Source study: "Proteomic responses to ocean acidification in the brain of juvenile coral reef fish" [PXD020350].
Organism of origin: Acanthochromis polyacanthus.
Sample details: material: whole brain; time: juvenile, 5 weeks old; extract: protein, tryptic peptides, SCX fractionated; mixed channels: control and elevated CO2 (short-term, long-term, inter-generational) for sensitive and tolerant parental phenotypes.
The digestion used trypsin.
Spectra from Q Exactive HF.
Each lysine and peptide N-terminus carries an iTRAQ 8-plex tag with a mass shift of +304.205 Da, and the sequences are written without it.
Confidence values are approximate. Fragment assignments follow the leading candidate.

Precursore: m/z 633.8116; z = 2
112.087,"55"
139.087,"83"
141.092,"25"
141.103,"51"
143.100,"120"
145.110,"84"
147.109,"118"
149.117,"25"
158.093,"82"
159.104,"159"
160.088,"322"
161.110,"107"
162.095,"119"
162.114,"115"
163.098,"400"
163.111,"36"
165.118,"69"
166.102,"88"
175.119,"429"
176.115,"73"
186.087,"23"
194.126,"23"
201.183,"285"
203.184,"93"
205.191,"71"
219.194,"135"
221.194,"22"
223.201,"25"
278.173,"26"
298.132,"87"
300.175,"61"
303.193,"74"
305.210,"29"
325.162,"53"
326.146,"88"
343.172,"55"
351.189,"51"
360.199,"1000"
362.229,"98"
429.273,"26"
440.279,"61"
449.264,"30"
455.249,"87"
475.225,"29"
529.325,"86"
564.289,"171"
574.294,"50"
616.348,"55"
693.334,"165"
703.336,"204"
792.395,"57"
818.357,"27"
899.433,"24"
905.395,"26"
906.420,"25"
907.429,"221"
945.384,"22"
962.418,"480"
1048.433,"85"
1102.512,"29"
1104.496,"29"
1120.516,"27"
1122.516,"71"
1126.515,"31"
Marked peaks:
112.087  imm(R-NH3)
158.093  y_1-NH3
175.119  y_1
305.210  intact tag
343.172  y_3-NH3
360.199  y_3
362.229  b_1
449.264  b_2
475.225  y_4
564.289  b_3
574.294  y_5
693.334  b_4
703.336  y_6
792.395  b_5
818.357  y_7
905.395  y_8
907.429  b_6
Proposed sequence: GSDEVDGQR
How sure: high, 99%
Formula: C43[13C]7H83N16[15N]O21; Precursor mass error: -5.4 ppm; Matched intensity: 39%; Backbone bonds with an ion: 7 of 8; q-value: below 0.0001; Precursor neutral mass: 1265.609 Da; Residues whose order the peaks leave open: G7-Q8